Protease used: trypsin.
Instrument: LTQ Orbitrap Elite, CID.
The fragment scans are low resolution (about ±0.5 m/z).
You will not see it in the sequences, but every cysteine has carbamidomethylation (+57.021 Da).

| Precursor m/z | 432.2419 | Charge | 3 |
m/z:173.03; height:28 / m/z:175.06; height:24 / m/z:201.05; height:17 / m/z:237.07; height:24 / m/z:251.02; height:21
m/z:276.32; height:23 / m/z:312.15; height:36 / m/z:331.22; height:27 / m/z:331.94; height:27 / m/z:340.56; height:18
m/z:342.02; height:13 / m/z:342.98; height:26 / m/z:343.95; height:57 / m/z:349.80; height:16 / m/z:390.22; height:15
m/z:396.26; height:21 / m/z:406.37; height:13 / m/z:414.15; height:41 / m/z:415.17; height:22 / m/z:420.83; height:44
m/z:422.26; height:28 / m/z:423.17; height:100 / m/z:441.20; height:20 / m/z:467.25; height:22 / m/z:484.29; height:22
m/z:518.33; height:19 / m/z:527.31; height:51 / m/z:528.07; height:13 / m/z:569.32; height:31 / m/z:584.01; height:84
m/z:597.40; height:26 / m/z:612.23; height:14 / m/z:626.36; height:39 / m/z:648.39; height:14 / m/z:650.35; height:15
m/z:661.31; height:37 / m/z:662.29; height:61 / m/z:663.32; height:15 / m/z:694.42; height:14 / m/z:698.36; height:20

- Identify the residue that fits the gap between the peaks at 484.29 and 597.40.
  The difference is 113.11, which corresponds to leucine or isoleucine (L/I), residue mass 113.08.

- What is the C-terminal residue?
  Arginine, R.

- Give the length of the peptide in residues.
  10 residues in total.

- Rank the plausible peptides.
  - KIEIIEQEHR 99%

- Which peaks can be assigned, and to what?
  y9++ at 584.01; y8++ at 527.31; y2 at 312.15; y4 at 569.32; b5 at 597.40; y1 at 175.06; b4 at 484.29; b4-NH3 at 467.25; y3 at 441.20; y5 at 698.36; y5++ at 349.80; y6++ at 406.37